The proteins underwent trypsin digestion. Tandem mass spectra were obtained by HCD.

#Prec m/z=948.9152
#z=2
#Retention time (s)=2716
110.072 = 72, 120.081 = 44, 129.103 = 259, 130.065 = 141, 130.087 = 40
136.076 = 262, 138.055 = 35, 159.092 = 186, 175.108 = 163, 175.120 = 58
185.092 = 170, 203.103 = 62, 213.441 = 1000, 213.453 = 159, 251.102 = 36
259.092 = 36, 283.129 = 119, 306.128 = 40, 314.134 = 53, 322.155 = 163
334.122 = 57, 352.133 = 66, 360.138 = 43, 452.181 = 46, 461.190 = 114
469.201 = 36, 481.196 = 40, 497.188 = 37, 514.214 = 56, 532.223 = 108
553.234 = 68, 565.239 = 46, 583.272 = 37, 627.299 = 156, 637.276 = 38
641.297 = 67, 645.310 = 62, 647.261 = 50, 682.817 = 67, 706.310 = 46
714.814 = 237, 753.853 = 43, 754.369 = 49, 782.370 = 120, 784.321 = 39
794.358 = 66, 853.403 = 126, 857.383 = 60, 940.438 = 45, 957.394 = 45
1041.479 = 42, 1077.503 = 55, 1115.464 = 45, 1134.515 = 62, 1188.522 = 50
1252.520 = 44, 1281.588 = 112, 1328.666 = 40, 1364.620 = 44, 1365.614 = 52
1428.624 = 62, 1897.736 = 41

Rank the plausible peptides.
TTEEALHASHGFM[Oxidation]WYT
Match probability: 0.99

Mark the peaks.
283.129 (y_2+), 957.394 (y_7+), 1115.464 (y_9+), 1252.520 (y_10+), 1365.614 (y_11+), 203.103 (b_2+), 461.190 (b_4+), 532.223 (b_5+), 645.310 (b_6+), 782.370 (b_7+), 853.403 (b_8+), 940.438 (b_9+), 1077.503 (b_10+), 1134.515 (b_11+), 1281.588 (b_12+), 641.297 (b_12++), 1428.624 (b_13+), 714.814 (b_13++), 1188.522 (y_10-CH4SO+), 185.092 (b_2-H2O+), 314.134 (b_3-H2O+), 514.214 (b_5-H2O+), 627.299 (b_6-H2O+), 1364.620 (b_13-CH4SO+), 175.108 (a_2+), 754.369 (a_7+), 259.092 (internal EE), 306.128 (internal M[Oxidation]W-CO), 334.122 (internal M[Oxidation]W), 352.133 (internal GFM[Oxidation]), 360.138 (internal TEE), 497.188 (internal M[Oxidation]WY), 110.072 (imm H), 120.081 (imm F), 136.076 (imm Y), 159.092 (imm W)

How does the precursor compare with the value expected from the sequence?
Since the calculated m/z is 948.9147, the error works out to +0.5 ppm.

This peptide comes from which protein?
NADH dehydrogenase [ubiquinone] 1 alpha subcomplex subunit 13 (NDUFA13, Q9P0J0, Homo sapiens), residues 129 to 144.

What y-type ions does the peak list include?
y2, y7, y9, y10 and y11.

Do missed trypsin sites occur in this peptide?
Missed sites: 0.